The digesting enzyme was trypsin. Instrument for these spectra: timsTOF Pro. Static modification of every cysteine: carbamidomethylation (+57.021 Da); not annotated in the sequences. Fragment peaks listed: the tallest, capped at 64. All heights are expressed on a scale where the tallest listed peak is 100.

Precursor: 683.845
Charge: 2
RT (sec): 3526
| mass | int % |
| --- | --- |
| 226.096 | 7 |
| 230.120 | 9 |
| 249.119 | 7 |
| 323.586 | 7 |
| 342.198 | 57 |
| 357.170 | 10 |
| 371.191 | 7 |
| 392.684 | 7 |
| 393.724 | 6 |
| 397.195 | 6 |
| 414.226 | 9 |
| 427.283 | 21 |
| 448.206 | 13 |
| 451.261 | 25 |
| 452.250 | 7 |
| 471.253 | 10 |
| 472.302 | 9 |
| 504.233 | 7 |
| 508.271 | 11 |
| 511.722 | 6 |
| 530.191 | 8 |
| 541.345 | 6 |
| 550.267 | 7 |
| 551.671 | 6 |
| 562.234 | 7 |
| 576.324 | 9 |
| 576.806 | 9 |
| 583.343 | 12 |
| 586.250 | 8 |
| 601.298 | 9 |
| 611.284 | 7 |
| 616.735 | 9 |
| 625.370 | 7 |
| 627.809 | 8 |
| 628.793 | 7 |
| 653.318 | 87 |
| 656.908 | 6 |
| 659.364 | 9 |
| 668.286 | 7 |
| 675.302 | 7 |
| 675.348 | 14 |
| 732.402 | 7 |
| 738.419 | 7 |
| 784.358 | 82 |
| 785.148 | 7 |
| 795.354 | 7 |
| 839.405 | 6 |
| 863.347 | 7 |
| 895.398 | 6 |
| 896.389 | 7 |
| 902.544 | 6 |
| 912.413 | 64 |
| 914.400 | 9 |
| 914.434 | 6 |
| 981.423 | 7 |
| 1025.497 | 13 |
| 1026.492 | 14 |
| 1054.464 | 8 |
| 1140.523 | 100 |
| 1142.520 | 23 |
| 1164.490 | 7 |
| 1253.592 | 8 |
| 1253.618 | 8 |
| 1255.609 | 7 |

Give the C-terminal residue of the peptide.
Arginine (R).

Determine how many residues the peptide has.
It has 11 residues.

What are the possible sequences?
IIDLQMSDYLR [confident, 99%]

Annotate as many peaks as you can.
1140.523: y9+
653.318: y5+
784.358: y6+
912.413: y7+
342.198: b3+
451.261: y3+
1026.492: y8+ iso1
1025.497: y8+
583.343: b5+
357.170: internal-DLQ
392.684: y6++

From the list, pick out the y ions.
y3, y5, y6, y7, y8 and y9.

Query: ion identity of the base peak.
m/z 1140.523: y9+, the last 9 residues (DLQMSDYLR), charge 1+.